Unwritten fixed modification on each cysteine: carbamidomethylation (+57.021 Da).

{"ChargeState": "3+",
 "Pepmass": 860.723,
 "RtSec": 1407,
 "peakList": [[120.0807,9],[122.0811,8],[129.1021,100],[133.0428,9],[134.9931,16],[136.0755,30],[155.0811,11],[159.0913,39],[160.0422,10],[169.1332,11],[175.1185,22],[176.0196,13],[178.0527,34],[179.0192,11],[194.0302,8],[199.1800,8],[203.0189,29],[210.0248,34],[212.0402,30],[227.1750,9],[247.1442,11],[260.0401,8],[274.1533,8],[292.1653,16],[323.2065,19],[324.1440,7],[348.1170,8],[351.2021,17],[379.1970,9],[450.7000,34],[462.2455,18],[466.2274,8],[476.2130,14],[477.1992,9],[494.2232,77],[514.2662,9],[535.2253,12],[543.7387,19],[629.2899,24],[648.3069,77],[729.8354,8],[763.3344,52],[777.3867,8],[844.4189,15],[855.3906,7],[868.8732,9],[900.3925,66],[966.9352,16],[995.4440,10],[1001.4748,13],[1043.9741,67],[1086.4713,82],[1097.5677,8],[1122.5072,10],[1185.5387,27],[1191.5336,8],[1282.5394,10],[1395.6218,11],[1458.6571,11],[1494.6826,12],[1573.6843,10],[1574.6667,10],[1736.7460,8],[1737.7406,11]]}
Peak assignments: 175.1185 is y1 | 462.2455 is y3 | 763.3344 is y6 | 900.3925 is y7 | 450.7000 is y7(2+) | 1086.4713 is y8 | 543.7387 is y8(2+) | 1185.5387 is y9 | 1458.6571 is y11 | 729.8354 is y11(2+) | 1573.6843 is y12 | 1736.7460 is y13 | 868.8732 is y13(2+) | 1043.9741 is y17(2+) | 292.1653 is b2 | 379.1970 is b3 | 494.2232 is b4 | 844.4189 is b8 | 1122.5072 is b10 | 1282.5394 is b11 | 1395.6218 is b12 | 1494.6826 is b13 | 966.9352 is b16(2+) | 995.4440 is b17(2+) | 535.2253 is y8-NH3(2+) | 274.1533 is b2-H2O | 476.2130 is b4-H2O | 477.1992 is b4-NH3 | 351.2021 is a3 | 466.2274 is a4 | 155.0811 is internal-PG | 324.1440 is internal-WH | 514.2662 is internal-PGPVY | 629.2899 is internal-PGPVYD | 133.0428 is C(cam) immonium | 136.0755 is Y immonium | 159.0913 is W immonium | 1737.7406 is y13 isotope
Peptide call: KYSDPGPVYDCLVWHDGETWR (confidence 0.99)
Modifications: only the fixed ones | Calculated monoisotopic mass: 2579.1540 Da | Matched intensity: 62% | Backbone bonds with an ion: 15 of 20 | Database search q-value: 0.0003 | Order taken from the database: K1-Y2, P5-V8, T19-W20

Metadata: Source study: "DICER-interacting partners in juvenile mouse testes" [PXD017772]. The biological material was derived from Mus musculus. The study asks which proteins interact with the endonuclease DICER in male germ cells, as part of work on DICER's role in processing pericentric major satellite repeat transcripts during spermatogenesis. DICER was immunoprecipitated from juvenile mouse testis lysate in two replicates and compared with a rabbit IgG control immunoprecipitation. The sample: material: testis lysate; time: 17-18 days postpartum; treatment: anti-DICER immunoprecipitation; extract: immunoprecipitate, on-bead trypsin digest. The digest was prepared with trypsin. Mass spectrometer: Q Exactive HF-X. Fragmentation method: HCD.